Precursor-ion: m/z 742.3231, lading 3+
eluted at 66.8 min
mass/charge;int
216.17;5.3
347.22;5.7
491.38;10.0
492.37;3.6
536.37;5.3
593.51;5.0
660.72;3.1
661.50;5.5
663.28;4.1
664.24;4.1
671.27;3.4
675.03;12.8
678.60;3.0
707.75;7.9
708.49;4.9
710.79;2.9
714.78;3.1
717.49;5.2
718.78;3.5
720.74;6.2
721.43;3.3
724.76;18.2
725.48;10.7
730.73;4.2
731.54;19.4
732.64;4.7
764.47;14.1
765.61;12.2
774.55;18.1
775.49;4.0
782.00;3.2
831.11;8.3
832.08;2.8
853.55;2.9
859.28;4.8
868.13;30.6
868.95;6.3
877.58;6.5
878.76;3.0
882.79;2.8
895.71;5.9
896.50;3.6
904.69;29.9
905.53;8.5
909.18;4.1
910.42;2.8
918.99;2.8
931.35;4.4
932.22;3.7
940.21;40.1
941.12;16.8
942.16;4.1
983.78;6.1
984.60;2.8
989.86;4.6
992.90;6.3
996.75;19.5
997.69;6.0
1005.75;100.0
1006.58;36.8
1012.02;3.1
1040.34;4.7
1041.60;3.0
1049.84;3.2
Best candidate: SQMAFLPEENYITGDWTGK and a calcium ion in place of two protons (+37.947 Da), position not fixed by the fragments
Certainty: fairly confident
From protein: Uncharacterized protein (Tb06.4M18.520, Q584T8); Residues: 79-97; Species: Trypanosoma brucei; Precursor neutral mass: 2223.947 Da
Assigned peaks:
491.38	y4
663.28	y6
764.47	y7
877.58	y8
774.55	y13^2
831.11	y14^2
940.21	y16^2
1005.75	y17^2
216.17	b2
347.22	b3
678.60	b6
675.03	b11^2
731.54	b12^2
868.13	b15^2
996.75	y17-18^2
904.69	y15^2 or b8
492.37	y4 isotope
878.76	y8 isotope

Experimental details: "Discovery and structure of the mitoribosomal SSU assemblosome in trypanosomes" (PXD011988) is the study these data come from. The sample was obtained from Trypanosoma brucei brucei TREU927. Sample conditions: strain: TREU927; material: affinity-purified mitoribosomal small subunit assembly intermediate. Digestion enzyme: trypsin. Instrument | LTQ Orbitrap Elite. Low-resolution MS/MS; allow 0.5 m/z on fragment masses.